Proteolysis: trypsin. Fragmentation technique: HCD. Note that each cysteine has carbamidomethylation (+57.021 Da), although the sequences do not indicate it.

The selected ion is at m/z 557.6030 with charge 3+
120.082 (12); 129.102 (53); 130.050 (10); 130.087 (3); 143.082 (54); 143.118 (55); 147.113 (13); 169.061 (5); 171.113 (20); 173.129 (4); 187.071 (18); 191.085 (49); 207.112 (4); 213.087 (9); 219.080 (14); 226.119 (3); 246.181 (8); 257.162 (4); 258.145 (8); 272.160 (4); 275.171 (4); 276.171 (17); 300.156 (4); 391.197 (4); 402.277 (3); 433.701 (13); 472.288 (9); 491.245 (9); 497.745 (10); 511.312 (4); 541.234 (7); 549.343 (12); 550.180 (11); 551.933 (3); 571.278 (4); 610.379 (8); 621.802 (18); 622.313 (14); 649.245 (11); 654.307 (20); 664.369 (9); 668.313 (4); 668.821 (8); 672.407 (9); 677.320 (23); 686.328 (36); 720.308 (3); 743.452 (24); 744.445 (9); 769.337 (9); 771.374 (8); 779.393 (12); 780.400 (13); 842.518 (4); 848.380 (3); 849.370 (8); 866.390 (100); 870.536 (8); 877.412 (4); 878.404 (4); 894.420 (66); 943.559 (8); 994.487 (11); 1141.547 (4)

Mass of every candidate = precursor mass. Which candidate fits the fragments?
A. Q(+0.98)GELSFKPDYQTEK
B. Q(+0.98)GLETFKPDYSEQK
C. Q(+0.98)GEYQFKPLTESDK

Choice B (Q(+0.98)GLETFKPDYSEQK). The matched b and y ions number 5 for A, 17 for B and 3 for C.

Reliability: 99%
Peaks accounted for:
* 120.082 = F immonium
* 129.102 = y(1)-H2O
* 130.087 = y(1)-NH3
* 147.113 = y(1)
* 169.061 = b(2)-H2O
* 187.071 = b(2)
* 257.162 = y(2)-H2O
* 258.145 = y(2)-NH3
* 272.160 = a(3)
* 275.171 = y(2)
* 300.156 = b(3)
* 433.701 = y(7) 2+
* 491.245 = y(4)
* 497.745 = y(8) 2+
* 551.933 = parent-NH3 3+
* 571.278 = y(9) 2+
* 621.802 = y(10) 2+
* 654.307 = y(5)
* 677.320 = b(6)
* 686.328 = y(11) 2+
* 769.337 = y(6)
* 771.374 = y(13) 2+
* 848.380 = y(7)-H2O
* 849.370 = y(7)-NH3
* 866.390 = y(7)
* 994.487 = y(8)
* 1141.547 = y(9)